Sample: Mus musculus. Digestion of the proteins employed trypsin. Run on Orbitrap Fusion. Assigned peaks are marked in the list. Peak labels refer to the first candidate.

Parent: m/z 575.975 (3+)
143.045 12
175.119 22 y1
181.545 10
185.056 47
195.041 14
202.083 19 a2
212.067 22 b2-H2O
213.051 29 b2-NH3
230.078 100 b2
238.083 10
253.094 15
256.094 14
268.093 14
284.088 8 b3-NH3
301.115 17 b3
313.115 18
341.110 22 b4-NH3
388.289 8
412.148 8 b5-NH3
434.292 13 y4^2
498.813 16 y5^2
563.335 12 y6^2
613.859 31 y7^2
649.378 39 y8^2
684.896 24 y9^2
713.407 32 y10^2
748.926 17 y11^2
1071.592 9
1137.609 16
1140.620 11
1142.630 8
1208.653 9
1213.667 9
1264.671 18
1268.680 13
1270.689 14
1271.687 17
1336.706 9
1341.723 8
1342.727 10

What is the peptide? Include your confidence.
  DNAGAATEEFIK[+304.2071]R: 0.99

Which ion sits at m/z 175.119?
Peak at m/z 175.119, assigned y1: the last residue (R), charge 1+.